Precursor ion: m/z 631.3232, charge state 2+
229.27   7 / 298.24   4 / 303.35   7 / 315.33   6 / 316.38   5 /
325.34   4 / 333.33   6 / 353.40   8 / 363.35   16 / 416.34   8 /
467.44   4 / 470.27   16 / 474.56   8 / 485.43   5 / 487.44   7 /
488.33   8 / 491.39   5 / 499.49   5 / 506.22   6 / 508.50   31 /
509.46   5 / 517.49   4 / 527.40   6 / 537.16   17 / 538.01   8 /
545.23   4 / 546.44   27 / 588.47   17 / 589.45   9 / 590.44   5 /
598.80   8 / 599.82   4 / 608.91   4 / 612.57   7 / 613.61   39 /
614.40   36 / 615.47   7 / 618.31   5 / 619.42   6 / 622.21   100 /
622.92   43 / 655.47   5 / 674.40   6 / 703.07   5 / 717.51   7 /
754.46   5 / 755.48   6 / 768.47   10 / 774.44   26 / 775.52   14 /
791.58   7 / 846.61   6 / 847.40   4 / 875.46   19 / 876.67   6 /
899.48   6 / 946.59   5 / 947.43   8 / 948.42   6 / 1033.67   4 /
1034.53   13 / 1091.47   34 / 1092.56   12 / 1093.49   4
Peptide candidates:
#1 LDSATGETAIQR - near certain
Modifications: none
Monoisotopic mass: 1260.6310 Da
Cleavages seen: 9 of 11
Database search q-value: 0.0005
Residues whose order the peaks leave open: L1-D2, Q11-R12
Ion assignments:
b2	229.27
b3-18	298.24
y2	303.35
y3	416.34
b5-18	470.27
y4	487.44
b5	488.33
y10-18^2	508.50
b6-18	527.40
y5	588.47
precursor-18^2	622.21
b7	674.40
y6	717.51
y7	774.44
y8	875.46
y9	946.59
y10	1033.67

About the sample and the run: Species in the dataset: Bathymodiolus thermophilus and Bathymodiolus azoricus. The sample: material: gill tissue. Proteins were proteolysed with trypsin. Fragment tolerance: 0.5 m/z.